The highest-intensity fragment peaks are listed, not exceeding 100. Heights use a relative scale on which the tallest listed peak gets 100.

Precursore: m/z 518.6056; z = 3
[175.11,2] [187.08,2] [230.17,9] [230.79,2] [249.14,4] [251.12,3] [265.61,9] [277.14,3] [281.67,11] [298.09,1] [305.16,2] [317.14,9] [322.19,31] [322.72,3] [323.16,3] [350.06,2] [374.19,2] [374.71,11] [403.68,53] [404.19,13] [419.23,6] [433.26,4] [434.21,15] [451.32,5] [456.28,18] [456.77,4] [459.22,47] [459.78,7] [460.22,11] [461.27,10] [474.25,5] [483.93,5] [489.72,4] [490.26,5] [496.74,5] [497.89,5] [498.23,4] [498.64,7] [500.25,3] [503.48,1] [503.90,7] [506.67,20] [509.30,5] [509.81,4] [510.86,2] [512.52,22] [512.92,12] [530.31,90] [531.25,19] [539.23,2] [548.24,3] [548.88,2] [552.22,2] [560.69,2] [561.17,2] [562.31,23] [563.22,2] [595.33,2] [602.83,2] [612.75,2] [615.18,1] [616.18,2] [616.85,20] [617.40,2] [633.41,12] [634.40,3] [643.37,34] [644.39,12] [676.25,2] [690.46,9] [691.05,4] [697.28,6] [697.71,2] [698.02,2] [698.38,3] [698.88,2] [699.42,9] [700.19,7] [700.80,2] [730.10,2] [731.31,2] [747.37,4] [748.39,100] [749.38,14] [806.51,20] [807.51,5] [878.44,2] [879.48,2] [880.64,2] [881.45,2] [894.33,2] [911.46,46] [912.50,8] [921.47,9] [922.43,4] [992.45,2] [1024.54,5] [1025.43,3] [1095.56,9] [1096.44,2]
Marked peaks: y(1)+ at 175.11, y(3)++ at 230.17, y(4)++ at 265.61, b(2)++ at 281.67, b(3)++ at 317.14, y(2)+ at 322.19, y(6)++ at 403.68, b(1)+ at 434.21, b(5)++ at 456.28, y(3)+ at 459.22, y(8)++ at 496.74, y(4)+ at 530.31, y(4)+ 13C at 531.25, b(2)+ at 562.31, b(2)+ 13C at 563.22, b(8)++ at 616.85, b(3)+ at 633.41, b(3)+ 13C at 634.40, y(5)+ at 643.37, y(5)+ 13C at 644.39, b(9)++ at 690.46, b(4)+ at 748.39, b(4)+ 13C at 749.38, y(6)+ at 806.51, y(6)+ 13C at 807.51, b(5)+ at 911.46, b(5)+ 13C at 912.50, y(7)+ at 921.47, y(7)+ 13C at 922.43, y(8)+ at 992.45, b(6)+ at 1024.54, b(6)+ 13C at 1025.43, b(7)+ at 1095.56, b(7)+ 13C at 1096.44
Hits: {"(tmtpro)-EQADYLAHFR": 0.99}
Modified residues: a TMTpro tag on the N-terminus
Formula: C64[13C]7H105N17[15N]2O20
Precursor mass error: -0.6 ppm
Matched intensity: 70%
Cleavages seen: 9 of 9
Stretches of unproven order: none

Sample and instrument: Taxon: Streptomyces formicae. Conditions of this sample: material: whole-cell biomass; medium: SFM agar; time: 5 days growth. The digest was prepared with trypsin. Instrument: Orbitrap Eclipse; fragmentation: CID. Expect fragment mass errors of up to 0.5 m/z.